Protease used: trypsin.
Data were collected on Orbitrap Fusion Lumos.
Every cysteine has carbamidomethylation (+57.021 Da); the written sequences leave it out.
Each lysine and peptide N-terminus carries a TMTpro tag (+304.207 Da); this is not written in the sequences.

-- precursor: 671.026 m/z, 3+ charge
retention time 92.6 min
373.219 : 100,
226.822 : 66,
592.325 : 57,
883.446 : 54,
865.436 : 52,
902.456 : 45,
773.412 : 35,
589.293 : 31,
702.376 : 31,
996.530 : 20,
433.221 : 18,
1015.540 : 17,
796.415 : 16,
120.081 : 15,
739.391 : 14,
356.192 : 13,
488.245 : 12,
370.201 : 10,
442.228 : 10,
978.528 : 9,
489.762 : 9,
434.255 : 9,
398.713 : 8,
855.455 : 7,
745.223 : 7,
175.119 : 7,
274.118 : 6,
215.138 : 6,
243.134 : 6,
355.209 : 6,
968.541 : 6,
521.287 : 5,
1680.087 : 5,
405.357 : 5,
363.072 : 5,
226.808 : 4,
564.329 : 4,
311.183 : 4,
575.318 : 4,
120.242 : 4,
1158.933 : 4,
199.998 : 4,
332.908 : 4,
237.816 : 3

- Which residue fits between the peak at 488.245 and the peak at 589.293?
  The observed gap, 101.048, agrees with the residue mass of threonine (T), 101.048.

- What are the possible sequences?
  ESAFGSLLEAITDPTR
Confidence: 99%

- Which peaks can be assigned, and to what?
  175.12 (y_1+), 373.22 (y_3+), 488.25 (y_4+), 589.29 (y_5+), 702.38 (y_6+), 773.41 (y_7+), 902.46 (y_8+), 1015.54 (y_9+), 434.26 (b_1+), 521.29 (b_2+), 592.33 (b_3+), 739.39 (b_4+), 796.42 (b_5+), 883.45 (b_6+), 996.53 (b_7+), 355.21 (y_3-H2O+), 356.19 (y_3-NH3+), 865.44 (b_6-H2O+), 978.53 (b_7-H2O+), 564.33 (a_3+), 855.46 (a_6+), 968.54 (a_7+), 215.14 (int IT), 243.13 (int LE), 120.08 (Imm-F)

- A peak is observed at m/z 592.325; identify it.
  The peak at m/z 592.325 is assigned to b_3+, which represents the first 3 residues (ESA), charge 1+.